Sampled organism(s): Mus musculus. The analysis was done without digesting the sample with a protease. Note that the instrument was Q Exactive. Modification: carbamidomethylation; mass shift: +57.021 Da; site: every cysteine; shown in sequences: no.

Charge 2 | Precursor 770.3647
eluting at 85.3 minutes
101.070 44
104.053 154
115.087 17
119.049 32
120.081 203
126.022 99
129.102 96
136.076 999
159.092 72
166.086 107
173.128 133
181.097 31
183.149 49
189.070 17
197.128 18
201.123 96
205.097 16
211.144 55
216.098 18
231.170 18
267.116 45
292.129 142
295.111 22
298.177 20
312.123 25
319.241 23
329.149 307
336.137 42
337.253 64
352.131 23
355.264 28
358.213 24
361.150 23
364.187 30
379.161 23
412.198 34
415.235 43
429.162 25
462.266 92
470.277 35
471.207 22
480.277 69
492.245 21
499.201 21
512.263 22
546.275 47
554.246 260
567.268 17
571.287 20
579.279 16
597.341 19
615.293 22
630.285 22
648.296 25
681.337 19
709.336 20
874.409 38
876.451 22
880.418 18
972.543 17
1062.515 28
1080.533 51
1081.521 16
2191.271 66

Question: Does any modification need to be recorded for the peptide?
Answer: No reportable modification.

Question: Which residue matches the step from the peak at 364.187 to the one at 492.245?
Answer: Spacing 128.058 -> glutamine (Q), residue mass 128.059.

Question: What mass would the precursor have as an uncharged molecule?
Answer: The value is 1538.715 Da, the product of (m/z − 1.00728) and 2.

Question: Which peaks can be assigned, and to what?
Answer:
y1 +F: 166.086
y2 +Y: 329.149
y7: 874.409
b2 +SI: 201.123
b3 +Y: 364.187
b4 +Q: 492.245
b5 +S: 579.279
b8 +SPL: 876.451
b10 +FG: 1080.533
y4-H2O: 499.201
b6-H2O: 648.296
b10-H2O: 1062.515
a2: 173.128
PL-CO internal: 183.149
GM internal: 189.070
FG internal: 205.097
PL internal: 211.144
QS internal: 216.098
MY-CO internal: 267.116
YQ internal: 292.129
MY internal: 295.111
SPL internal: 298.177
FGM internal: 336.137
GMY internal: 352.131
PLF internal: 358.213
YQS-H2O internal: 361.150
YQS internal: 379.161
PLFG internal: 415.235
PLFGM internal: 546.275
PLFGMY internal: 709.336
Imm-Q: 101.070
Imm-M: 104.053
Imm-F: 120.081
Imm-Y: 136.076

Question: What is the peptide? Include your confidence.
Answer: SIYQSSPLFGMYF
Certainty: confident, 99%

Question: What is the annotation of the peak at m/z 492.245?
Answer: m/z 492.245 is due to b4, that is, the first 4 residues (SIYQ), charge 1+.